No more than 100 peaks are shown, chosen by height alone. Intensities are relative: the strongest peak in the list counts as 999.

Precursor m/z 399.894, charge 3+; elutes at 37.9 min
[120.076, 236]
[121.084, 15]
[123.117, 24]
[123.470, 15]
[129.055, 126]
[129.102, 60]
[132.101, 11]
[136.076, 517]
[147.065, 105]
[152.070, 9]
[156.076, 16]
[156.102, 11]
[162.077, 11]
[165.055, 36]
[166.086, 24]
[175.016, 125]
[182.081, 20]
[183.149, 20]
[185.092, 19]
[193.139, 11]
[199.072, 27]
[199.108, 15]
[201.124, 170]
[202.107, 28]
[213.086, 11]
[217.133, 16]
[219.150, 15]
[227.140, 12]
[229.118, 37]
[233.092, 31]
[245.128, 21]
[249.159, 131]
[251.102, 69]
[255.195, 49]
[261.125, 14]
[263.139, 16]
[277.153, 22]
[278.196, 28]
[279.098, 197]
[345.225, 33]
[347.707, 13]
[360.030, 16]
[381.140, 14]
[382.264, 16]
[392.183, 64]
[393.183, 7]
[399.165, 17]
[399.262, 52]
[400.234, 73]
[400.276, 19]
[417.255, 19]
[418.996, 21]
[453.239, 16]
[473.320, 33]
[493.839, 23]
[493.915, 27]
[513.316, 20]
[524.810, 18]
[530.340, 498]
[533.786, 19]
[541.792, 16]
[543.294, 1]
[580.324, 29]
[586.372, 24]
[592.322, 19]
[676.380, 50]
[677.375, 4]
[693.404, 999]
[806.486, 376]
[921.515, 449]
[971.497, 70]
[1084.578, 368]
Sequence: IYDIYGKRGL
Posterior probability: 0.99
PTMs: none
Chemical formula: C56H88N14O15
Calculated mass: 1196.6554 Da
Explained intensity: 71%
From protein: DnaJ homolog subfamily C member 11 (DNAJC11, Q9NVH1)
Species: Homo sapiens
Measured neutral mass: 1196.660 Da
Stretches of unproven order: R8-G9
Fragment ions:
ion	m/z
y1+	132.10
y3+	345.23
y4+	473.32
y5+	530.34
y6+	693.40
y7+	806.49
y8+	921.52
y9+	1084.58
b2+	277.15
b3+	392.18
b9++	533.79
y5-NH3+	513.32
y6-NH3+	676.38
a2+	249.16
int(DI-CO)	201.12
int(DI)	229.12
int(YD-CO)	251.10
int(YD)	279.10
immonium Y	136.08
b3+ M+1	393.18

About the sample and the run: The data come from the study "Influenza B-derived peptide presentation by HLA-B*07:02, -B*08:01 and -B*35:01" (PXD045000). The material is from Homo sapiens. Conditions of this sample: strain: C1R.B*35:01; material: B-lymphoblastoid cells; genotype: transfected with HLA-B*35:01; treatment: uninfected; extract: HLA class I peptides immunopurified with W6/32 antibody; fraction: pool 8. A protease was not used on the sample before the peptides were measured. Tandem mass spectra were obtained on Q Exactive.